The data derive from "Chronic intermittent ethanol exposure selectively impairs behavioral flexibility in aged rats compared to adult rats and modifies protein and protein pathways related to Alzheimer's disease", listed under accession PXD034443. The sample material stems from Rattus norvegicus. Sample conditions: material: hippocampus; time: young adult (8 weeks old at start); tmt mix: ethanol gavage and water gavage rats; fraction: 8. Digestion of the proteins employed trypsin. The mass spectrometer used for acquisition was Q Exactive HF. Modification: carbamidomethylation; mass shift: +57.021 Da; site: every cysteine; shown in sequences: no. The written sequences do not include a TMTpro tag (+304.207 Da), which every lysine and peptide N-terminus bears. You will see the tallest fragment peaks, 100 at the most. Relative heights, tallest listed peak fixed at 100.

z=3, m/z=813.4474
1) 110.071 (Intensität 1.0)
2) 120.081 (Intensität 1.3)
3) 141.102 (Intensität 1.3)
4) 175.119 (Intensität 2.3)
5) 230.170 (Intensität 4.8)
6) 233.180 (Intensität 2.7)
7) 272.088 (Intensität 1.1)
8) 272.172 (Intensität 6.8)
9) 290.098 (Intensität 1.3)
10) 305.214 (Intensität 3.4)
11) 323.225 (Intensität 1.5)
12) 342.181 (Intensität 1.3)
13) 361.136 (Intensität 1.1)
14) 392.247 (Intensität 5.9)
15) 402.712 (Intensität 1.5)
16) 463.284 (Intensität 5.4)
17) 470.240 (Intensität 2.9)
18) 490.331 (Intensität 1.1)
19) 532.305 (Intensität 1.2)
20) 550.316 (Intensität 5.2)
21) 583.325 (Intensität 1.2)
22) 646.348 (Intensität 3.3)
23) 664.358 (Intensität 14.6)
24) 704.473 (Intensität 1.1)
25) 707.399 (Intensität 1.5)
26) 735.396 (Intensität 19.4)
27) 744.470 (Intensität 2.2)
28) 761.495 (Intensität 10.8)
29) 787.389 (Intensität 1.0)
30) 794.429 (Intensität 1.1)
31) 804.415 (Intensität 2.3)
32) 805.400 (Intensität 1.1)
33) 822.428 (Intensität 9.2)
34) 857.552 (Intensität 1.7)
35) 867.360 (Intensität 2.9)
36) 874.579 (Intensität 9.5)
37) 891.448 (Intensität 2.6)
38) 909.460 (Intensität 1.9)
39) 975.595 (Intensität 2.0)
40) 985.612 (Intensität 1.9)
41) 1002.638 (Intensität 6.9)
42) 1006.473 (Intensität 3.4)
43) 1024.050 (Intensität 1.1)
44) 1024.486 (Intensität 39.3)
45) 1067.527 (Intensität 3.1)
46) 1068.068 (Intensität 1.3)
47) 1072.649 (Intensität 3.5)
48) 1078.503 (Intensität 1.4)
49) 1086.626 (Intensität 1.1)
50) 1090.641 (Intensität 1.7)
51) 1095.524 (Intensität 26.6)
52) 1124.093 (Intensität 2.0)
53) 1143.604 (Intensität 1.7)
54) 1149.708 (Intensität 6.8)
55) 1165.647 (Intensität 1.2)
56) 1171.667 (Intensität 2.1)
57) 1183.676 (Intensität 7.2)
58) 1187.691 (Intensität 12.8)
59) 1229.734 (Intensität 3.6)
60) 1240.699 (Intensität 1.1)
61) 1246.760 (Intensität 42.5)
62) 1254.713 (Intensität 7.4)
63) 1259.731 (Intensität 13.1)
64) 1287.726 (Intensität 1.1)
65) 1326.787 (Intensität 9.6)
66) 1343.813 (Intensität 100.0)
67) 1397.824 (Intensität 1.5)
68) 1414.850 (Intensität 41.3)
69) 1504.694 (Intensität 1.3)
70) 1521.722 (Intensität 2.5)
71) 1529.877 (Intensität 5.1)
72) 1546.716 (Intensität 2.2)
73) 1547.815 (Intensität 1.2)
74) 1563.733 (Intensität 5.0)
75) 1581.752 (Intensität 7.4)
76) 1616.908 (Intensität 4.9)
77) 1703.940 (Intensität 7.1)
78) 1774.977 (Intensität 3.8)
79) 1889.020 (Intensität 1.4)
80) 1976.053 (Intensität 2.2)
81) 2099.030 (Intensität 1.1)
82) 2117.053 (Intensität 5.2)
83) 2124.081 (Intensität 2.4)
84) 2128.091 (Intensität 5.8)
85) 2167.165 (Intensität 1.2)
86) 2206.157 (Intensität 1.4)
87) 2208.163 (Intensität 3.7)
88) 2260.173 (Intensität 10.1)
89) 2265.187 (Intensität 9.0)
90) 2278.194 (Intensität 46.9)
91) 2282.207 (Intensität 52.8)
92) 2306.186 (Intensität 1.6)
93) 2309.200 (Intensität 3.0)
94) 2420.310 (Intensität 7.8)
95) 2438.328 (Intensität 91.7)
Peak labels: imm(F) 120.08, y1 175.12, internal SSD-18 272.09, y2 272.17, internal SSD 290.10, cleaved tag 305.21, internal PPF 342.18, internal ASSD 361.14, b1 392.25, b2 463.28, internal PPFQ 470.24, internal GK 490.33, b3-18 532.31, b3 550.32, internal PPFQL 583.33, b4-18 646.35, b4 664.36, y3 704.47, a5 707.40, b5 735.40, y4-17 744.47, y4 761.50, a6 794.43, b6-18 804.42, b6-17 805.40, b6 822.43, y5-17 857.55, y5 874.58, b7-18 891.45, b7 909.46, internal PFQLGK 975.60, y6-17 985.61, y6 1002.64, b8-18 1006.47, y17^2 1024.05, b8 1024.49, a9 1067.53, b9-17 1078.50, b9 1095.52, b17-17^2 1124.09, y7 1149.71, y8-17 1229.73, y8 1246.76, y9-17 1326.79, y9 1343.81, y10-17 1397.82, y10 1414.85, y11 1529.88, y12 1616.91, y13 1703.94, y14 1774.98, y15 1889.02, y16 1976.05, b16 2167.17, precursor 2438.33
Putative peptide: SASNASSDAPPFQLGKPR
Match confidence: near certain, 99%
Precursor error: -0.3 ppm
Intensity explained: 69%
Bonds covered: 17 of 17
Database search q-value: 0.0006
Protein: Sideroflexin-5 (Sfxn5, Q8CFD0)
Location: 16-33
Protein's organism: Rattus norvegicus
Observed mass: 2437.320 Da
Order taken from the database: none